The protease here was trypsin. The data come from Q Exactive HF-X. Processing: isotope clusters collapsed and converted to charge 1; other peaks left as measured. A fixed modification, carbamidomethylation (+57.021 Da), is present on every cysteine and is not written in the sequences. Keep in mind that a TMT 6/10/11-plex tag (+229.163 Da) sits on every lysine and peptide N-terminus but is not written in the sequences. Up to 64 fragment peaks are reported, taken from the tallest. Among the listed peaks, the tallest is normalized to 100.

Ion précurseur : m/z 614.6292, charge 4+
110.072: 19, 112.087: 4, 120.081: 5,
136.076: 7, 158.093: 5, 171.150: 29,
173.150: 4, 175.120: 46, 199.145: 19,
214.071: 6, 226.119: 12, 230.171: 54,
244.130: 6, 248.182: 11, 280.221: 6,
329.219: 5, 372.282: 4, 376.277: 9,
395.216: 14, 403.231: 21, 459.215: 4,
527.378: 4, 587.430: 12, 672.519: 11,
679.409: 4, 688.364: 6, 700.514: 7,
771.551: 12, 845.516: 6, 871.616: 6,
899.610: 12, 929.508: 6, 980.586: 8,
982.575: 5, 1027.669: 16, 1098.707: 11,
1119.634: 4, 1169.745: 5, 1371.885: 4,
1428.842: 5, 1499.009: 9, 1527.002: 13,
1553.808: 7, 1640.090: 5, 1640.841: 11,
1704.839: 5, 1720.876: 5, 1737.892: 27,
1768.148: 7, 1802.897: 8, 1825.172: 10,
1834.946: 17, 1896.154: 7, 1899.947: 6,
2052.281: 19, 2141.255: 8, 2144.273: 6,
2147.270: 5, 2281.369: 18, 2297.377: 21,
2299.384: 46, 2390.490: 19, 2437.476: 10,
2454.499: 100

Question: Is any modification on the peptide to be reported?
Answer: No reportable modification.

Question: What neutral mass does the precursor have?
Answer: By the relation M = (m/z − 1.00728) × 4, M is 2454.488 Da.

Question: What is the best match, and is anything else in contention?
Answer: KIAQQAAKLQGIDLDR
Est. probability: 0.99
Not ruled out: n/a

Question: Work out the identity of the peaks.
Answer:
* 112.087 = imm R-17
* 158.093 = y1-17
* 175.120 = y1
* 230.171 = tag ion
* 403.231 = y3
* 587.430 = b1
* 672.519 = a2
* 679.409 = y10^2+
* 688.364 = y6
* 700.514 = b2
* 771.551 = b3
* 871.616 = a4
* 899.610 = b4
* 929.508 = y8
* 1027.669 = b5
* 1098.707 = b6
* 1169.745 = b7
* 1428.842 = y11
* 1499.009 = a8
* 1527.002 = b8
* 1640.090 = b9
* 1768.148 = b10
* 1825.172 = b11